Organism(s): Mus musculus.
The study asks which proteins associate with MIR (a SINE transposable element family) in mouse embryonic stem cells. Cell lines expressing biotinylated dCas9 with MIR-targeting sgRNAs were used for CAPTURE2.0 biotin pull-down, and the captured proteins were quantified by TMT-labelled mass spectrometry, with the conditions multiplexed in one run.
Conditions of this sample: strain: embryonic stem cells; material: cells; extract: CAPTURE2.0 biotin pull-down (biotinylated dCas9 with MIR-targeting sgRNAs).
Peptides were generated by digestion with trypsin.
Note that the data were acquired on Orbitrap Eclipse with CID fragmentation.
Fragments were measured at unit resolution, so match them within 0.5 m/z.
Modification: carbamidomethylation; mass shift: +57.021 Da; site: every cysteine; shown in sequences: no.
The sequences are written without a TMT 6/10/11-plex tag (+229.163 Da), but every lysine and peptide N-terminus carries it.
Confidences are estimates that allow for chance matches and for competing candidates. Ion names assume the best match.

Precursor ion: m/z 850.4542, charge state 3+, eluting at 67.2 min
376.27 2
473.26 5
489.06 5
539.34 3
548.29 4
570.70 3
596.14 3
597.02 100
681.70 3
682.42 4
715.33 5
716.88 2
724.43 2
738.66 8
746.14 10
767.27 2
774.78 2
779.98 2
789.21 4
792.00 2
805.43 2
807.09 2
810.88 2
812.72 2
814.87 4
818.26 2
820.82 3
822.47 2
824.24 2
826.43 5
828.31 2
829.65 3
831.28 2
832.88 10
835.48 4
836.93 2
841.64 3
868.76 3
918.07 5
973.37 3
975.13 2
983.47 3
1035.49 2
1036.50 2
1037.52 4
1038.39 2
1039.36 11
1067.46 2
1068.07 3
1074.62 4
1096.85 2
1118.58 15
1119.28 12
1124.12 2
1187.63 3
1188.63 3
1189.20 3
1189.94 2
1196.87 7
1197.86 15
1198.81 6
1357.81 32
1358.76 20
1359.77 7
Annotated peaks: 473.26 [y4]; 715.33 [y6]; 973.37 [y8]; 1074.62 [y9]; 1187.63 [y10]; 1357.81 [y12]; 597.02 [b6++]; 738.66 [b9++]; 918.07 [b12++]; 1039.36 [b14++]; 1124.12 [b16++]; 826.43 [y7-H2O]; 1358.76 [y12 13C]
Proposed peptide: EMKETN(deam)GLLTEELEGLQR
Estimated probability: 95%
Modifications: deamidation on N6; Formula: C103[13C]8H187N25[15N]2O38S; Monoisotopic mass: 2548.3460 Da; Mass error: -2.1 ppm; Share of listed intensity explained: 51%; Bond coverage: 7 of 17; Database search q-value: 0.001; Measured neutral mass: 2548.341 Da; Order taken from the database: E1-N6, G7-L8, L13-E14, G15-L16, Q17-R18